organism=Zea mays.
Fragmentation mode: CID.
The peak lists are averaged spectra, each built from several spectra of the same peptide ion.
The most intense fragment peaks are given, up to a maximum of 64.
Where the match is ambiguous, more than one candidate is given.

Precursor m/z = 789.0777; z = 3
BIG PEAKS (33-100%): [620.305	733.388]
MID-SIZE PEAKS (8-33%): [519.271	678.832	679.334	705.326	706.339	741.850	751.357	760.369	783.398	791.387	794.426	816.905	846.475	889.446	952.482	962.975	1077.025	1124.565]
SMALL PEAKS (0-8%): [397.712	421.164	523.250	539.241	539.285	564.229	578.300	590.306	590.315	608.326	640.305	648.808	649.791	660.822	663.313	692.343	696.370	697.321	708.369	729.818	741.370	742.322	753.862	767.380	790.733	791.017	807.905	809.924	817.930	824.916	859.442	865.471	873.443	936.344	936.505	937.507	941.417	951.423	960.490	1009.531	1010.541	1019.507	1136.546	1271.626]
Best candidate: KPEAPTAVAATGFDYLIPSFGGR (confidence 0.98)
Modified residues: none
Calculated monoisotopic mass: 2364.2114 Da
Annotated peaks: 620.305 y6 | 733.388 y7 | 816.905 b16++ | 679.334 b14++ iso1 | 678.832 b14++ | 760.369 b15++ | 706.339 y13-H2O++ | 1124.565 y10 | 846.475 y8 | 794.426 b8 | 783.398 precursor-NH3+++ | 751.357 b15-H2O++ | 741.850 y14-H2O++ | 519.271 b11++ | 539.285 b12-NH3++ | 873.443 b17++ | 421.164 int(TGFD) | 1010.541 y9 iso1 | 807.905 b16-H2O++ | 865.471 b9 | 1009.531 y9 | 1271.626 y11 | 936.505 b10 | 397.712 b8++ | 523.250 y5 | 539.241 int(FDYL)